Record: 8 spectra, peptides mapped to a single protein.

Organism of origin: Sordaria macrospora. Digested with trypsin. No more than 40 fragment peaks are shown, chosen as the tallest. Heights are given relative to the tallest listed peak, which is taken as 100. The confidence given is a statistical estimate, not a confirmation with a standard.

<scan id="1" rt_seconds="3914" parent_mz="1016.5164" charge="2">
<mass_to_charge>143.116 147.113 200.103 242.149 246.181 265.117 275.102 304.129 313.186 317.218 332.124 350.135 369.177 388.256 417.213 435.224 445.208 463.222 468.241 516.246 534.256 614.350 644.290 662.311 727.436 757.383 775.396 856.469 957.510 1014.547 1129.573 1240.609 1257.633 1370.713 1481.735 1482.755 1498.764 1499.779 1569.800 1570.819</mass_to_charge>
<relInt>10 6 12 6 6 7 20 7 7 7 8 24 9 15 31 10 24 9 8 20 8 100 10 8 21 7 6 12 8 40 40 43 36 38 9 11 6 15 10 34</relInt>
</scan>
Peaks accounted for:
* 147.113 = y1
* 246.181 = y2
* 317.218 = y3
* 388.256 = y4
* 614.350 = y6
* 727.436 = y7
* 856.469 = y8
* 957.510 = y9
* 1014.547 = y10
* 1129.573 = y11
* 1257.633 = y12
* 1370.713 = y13
* 1498.764 = y14
* 1569.800 = y15
* 350.135 = b3
* 463.222 = b4
* 534.256 = b5
* 662.311 = b6
* 775.396 = b7
* 1240.609 = y12-NH3
* 1481.735 = y14-NH3
* 275.102 = b2-H2O
* 332.124 = b3-H2O
* 445.208 = b4-H2O
* 516.246 = b5-H2O
* 757.383 = b7-H2O
* 265.117 = a2
* 435.224 = a4
* 200.103 = internal AQ
* 242.149 = internal QL
* 313.186 = internal IAQ
* 369.177 = internal PEAA
* 468.241 = internal PEAAV
Proposed peptide: EYGIAQLQDGTELPEAAVK
Match confidence: confident

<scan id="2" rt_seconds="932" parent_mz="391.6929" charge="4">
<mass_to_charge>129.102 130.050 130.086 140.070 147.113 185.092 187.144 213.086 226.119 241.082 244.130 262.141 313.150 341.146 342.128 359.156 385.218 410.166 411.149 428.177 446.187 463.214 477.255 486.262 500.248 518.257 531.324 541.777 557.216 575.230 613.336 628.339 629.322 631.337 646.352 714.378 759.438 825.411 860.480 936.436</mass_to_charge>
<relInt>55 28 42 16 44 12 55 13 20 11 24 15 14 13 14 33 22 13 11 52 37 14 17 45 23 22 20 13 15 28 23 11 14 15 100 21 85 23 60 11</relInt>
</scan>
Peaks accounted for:
* 147.113 = y1
* 262.141 = y2
* 531.324 = y4
* 646.352 = y5
* 759.438 = y6
* 860.480 = y7
* 244.130 = b2
* 359.156 = b3
* 446.187 = b4
* 575.230 = b5
* 129.102 = y1-H2O
* 130.086 = y1-NH3
* 628.339 = y5-H2O
* 629.322 = y5-NH3
* 486.262 = y8-H2O^2+
* 226.119 = b2-H2O
* 341.146 = b3-H2O
* 342.128 = b3-NH3
* 428.177 = b4-H2O
* 557.216 = b5-H2O
* 385.218 = internal LDR
* 500.248 = internal DRLD
Proposed peptide: KDDSEETLDRLDK
Match confidence: confident

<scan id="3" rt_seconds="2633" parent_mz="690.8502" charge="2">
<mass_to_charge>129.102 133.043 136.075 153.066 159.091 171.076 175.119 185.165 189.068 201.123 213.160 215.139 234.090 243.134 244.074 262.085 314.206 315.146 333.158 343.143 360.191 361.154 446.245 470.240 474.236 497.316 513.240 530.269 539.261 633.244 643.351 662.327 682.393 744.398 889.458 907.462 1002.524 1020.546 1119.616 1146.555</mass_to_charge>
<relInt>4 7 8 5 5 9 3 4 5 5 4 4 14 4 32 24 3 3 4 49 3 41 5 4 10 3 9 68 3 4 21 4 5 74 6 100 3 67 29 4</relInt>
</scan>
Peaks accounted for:
* 175.119 = y1
* 530.269 = y5
* 643.351 = y6
* 744.398 = y7
* 907.462 = y8
* 1020.546 = y9
* 1119.616 = y10
* 262.085 = b2
* 361.154 = b3
* 474.236 = b4
* 513.240 = y5-NH3
* 889.458 = y8-H2O
* 244.074 = b2-H2O
* 343.143 = b3-H2O
* 133.043 = a1
* 234.090 = a2
* 333.158 = a3
* 446.245 = a4
* 185.165 = internal VL-CO
* 201.123 = internal TV
* 213.160 = internal VL
* 215.139 = internal TI
* 314.206 = internal TVL
* 136.075 = Imm-Y
Proposed peptide: C(+57.02)TVLYTIPNSGR
Match confidence: confident

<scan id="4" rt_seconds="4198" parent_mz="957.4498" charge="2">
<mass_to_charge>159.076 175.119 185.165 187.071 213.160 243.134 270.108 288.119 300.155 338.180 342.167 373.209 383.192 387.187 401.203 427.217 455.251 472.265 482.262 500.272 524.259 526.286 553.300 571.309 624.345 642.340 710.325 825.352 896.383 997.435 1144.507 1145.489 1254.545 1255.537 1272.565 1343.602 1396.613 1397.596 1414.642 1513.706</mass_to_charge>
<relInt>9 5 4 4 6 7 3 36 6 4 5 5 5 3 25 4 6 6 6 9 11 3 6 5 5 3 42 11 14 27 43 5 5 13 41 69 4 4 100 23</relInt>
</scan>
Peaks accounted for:
* 175.119 = y1
* 338.180 = y2
* 524.259 = y3
* 710.325 = y5
* 825.352 = y6
* 896.383 = y7
* 997.435 = y8
* 1144.507 = y9
* 1272.565 = y10
* 1343.602 = y11
* 1414.642 = y12
* 1513.706 = y13
* 159.076 = b2
* 288.119 = b3
* 401.203 = b4
* 500.272 = b5
* 571.309 = b6
* 642.340 = b7
* 1254.545 = y10-H2O
* 1255.537 = y10-NH3
* 270.108 = b3-H2O
* 383.192 = b4-H2O
* 482.262 = b5-H2O
* 553.300 = b6-H2O
* 373.209 = a4
* 185.165 = internal LV-CO
* 187.071 = internal GE
* 213.160 = internal LV
* 243.134 = internal EL
* 300.155 = internal GEL
Proposed peptide: TGELVAAQFTADGEWYR
Match confidence: probable

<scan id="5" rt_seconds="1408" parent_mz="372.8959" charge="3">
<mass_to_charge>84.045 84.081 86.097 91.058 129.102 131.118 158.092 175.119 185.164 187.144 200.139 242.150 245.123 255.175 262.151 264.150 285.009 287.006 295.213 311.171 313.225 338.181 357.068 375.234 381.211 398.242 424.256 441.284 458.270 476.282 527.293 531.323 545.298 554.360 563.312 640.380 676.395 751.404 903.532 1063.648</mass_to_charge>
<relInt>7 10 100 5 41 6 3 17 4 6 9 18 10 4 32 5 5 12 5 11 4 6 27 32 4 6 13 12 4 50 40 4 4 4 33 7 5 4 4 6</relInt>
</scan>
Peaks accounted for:
* 175.119 = y1
* 262.151 = y2
* 375.234 = y3
* 476.282 = y4
* 563.312 = y5
* 676.395 = y6
* 200.139 = b2
* 313.225 = b3
* 441.284 = b4
* 554.360 = b5
* 158.092 = y1-NH3
* 245.123 = y2-NH3
* 458.270 = y4-H2O
* 545.298 = y5-H2O
* 295.213 = b3-H2O
* 424.256 = b4-NH3
* 242.150 = internal LQ
* 84.045 = Imm-Q-NH3
* 84.081 = Imm-K-NH3
* 86.097 = Imm-L/I
Proposed peptide: AKLQLSTLSR
Match confidence: confident

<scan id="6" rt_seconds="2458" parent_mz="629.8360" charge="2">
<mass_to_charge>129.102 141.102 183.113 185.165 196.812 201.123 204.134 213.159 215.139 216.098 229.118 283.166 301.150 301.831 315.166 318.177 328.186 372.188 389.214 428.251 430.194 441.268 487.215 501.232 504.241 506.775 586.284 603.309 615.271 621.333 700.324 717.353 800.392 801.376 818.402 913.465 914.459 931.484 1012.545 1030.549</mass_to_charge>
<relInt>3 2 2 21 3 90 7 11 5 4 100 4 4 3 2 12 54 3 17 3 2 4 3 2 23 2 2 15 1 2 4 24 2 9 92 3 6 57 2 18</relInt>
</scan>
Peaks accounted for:
* 204.134 = y2
* 318.177 = y3
* 389.214 = y4
* 504.241 = y5
* 603.309 = y6
* 717.353 = y7
* 818.402 = y8
* 931.484 = y9
* 1030.549 = y10
* 229.118 = b2
* 328.186 = b3
* 441.268 = b4
* 129.102 = y1-H2O
* 301.150 = y3-NH3
* 372.188 = y4-NH3
* 487.215 = y5-NH3
* 586.284 = y6-NH3
* 700.324 = y7-NH3
* 800.392 = y8-H2O
* 801.376 = y8-NH3
* 913.465 = y9-H2O
* 914.459 = y9-NH3
* 1012.545 = y10-H2O
* 506.775 = y10-H2O^2+
* 201.123 = a2
* 185.165 = internal IV-CO
* 213.159 = internal IV
* 215.139 = internal IT
* 216.098 = internal TN
* 315.166 = internal TNV
* 428.251 = internal VITN
* 430.194 = internal TNVD
Proposed peptide: DIVITNVDANGK
Match confidence: confident

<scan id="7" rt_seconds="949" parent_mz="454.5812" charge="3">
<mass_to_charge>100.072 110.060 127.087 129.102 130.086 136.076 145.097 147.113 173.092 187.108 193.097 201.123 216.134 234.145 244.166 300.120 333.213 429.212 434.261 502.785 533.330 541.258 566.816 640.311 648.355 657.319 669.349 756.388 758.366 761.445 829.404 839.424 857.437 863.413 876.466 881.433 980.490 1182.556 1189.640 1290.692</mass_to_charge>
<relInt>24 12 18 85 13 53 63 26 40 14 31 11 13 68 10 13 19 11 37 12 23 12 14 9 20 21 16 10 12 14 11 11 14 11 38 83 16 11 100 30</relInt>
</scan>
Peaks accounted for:
* 147.113 = y1
* 234.145 = y2
* 333.213 = y3
* 434.261 = y4
* 533.330 = y5
* 648.355 = y6
* 761.445 = y7
* 876.466 = y8
* 502.785 = y9^2+
* 566.816 = y11^2+
* 1189.640 = y12
* 1290.692 = y13
* 173.092 = b2
* 829.404 = b9
* 129.102 = y1-H2O
* 130.086 = y1-NH3
* 216.134 = y2-H2O
* 145.097 = a2
* 187.108 = internal VS
* 201.123 = internal VT
Proposed peptide: ATGGAKDLDVTVSK
Match confidence: confident

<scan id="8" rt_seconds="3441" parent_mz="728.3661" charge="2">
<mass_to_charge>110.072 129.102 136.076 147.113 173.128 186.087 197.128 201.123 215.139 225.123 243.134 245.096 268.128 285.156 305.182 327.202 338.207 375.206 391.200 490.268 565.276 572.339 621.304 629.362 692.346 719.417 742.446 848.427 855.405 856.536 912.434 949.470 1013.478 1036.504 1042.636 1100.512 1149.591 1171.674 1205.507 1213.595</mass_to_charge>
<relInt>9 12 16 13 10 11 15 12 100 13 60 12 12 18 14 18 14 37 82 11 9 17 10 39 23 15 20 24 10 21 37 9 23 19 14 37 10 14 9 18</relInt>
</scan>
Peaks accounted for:
* 147.113 = y1
* 391.200 = y3
* 490.268 = y4
* 621.304 = y5
* 692.346 = y6
* 855.405 = y7
* 912.434 = y8
* 1013.478 = y9
* 1100.512 = y10
* 1213.595 = y11
* 243.134 = b2
* 129.102 = y1-H2O
* 327.202 = y3-CH4SO
* 848.427 = y8-CH4SO
* 1036.504 = y10-CH4SO
* 1149.591 = y11-CH4SO
* 225.123 = b2-H2O
* 338.207 = b3-H2O
* 215.139 = a2
* 173.128 = internal LS-CO
* 197.128 = internal VP
* 201.123 = internal LS
* 245.096 = internal PM(+15.99)
* 136.076 = Imm-Y
Proposed peptide: EILSTGYAMVPM(+15.99)K
Match confidence: probable
Probably co-isolated: QGVESVILGPGISAK [z=2] - b2 186.087, b3 285.156, y3 305.182, y6 572.339, y7 629.362, y8 742.446

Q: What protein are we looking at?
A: Probable endonuclease LCL3 (SMACR_05033, A0A8S9A2R0).

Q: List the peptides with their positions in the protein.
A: CTVLYTIPNSGR (68-79), EYGIAQLQDGTELPEAAVK (80-98), KDDSEETLDRLDK (111-123), ATGGAKDLDVTVSK (311-324), AKLQLSTLSR (471-480), DIVITNVDANGK (649-660), TGELVAAQFTADGEWYR (699-715), EILSTGYAMVPMK (829-841).

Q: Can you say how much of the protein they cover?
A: Coverage 12% (110/881 residues).